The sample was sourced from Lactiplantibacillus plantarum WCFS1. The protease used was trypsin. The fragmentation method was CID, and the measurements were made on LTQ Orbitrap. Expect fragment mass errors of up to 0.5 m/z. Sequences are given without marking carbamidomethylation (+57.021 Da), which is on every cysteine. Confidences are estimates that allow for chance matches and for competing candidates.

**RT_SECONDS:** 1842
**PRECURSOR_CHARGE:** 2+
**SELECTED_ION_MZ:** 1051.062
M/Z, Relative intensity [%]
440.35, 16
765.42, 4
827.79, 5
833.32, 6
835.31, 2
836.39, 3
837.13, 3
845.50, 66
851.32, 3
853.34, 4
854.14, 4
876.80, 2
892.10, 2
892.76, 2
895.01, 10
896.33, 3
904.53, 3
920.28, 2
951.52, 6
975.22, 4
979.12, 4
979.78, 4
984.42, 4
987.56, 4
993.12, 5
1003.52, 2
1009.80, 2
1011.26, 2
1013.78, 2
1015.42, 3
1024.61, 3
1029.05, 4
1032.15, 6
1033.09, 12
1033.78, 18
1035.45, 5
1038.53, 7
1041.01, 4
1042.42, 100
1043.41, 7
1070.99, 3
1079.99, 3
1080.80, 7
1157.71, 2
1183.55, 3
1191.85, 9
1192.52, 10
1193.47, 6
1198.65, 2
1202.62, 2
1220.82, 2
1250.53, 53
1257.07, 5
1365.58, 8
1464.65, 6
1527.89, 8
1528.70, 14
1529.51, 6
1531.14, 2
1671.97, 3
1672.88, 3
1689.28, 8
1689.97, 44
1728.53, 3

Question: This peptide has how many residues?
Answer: 20 residues in total.

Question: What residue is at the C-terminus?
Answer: Arginine, symbol R.

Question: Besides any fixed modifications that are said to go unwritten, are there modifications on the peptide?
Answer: No, there is none to report.

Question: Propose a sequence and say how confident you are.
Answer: QALVPQVDGLTSGSSKLNMR
ID confidence: 0.99

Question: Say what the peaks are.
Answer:
| m/z | ion |
|---|---|
| 833.32 | b8-H2O |
| 835.31 | y7 |
| 845.50 | y16²⁺ |
| 851.32 | b8 |
| 895.01 | y17²⁺ |
| 951.52 | y18²⁺ |
| 1003.52 | b10-H2O |
| 1042.42 | parent-H2O²⁺ |
| 1192.52 | b12-NH3 |
| 1250.53 | y12 |
| 1365.58 | y13 |
| 1464.65 | y14 |
| 1689.97 | y16 |